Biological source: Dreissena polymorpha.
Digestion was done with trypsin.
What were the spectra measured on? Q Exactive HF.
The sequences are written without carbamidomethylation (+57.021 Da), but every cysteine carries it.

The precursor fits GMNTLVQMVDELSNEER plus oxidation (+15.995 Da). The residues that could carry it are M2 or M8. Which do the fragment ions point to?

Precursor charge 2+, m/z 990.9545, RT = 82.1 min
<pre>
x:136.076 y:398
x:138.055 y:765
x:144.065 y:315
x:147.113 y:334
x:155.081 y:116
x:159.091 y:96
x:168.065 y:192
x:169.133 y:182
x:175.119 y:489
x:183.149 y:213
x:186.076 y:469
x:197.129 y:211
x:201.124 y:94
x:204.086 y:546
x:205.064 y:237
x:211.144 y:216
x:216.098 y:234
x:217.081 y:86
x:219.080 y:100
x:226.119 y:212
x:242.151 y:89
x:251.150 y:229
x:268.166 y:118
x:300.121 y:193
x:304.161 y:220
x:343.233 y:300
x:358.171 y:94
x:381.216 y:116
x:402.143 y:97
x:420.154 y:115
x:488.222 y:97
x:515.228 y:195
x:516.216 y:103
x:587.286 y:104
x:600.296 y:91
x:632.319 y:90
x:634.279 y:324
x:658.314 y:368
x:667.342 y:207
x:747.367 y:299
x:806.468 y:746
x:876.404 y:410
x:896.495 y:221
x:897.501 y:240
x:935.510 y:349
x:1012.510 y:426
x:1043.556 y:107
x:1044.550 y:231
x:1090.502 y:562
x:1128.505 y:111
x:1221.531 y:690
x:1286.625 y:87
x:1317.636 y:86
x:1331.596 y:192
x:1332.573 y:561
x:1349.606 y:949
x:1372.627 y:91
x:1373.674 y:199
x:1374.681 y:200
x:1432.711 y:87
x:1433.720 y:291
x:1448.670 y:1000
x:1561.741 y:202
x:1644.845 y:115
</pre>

y10 at 1221.531, y11 at 1349.606 and y12 at 1448.670 can be matched with the modification on M2, but not with it on M8. The modification is located at M2, i.e. GM(+15.99)NTLVQMVDELSNEER.

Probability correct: 99%
Labelled peaks: y12 1448.670, y11 1349.606, y10 1221.531, y9 1090.502, y11-NH3 1332.573, y1 175.119, y7 876.404, y5 634.279, y6 747.367, b2 205.064, y2 304.161, y13 1561.741, b5-H2O 515.228, y11-H2O 1331.596, b4 420.154, b5-NH3 516.216, b4-H2O 402.143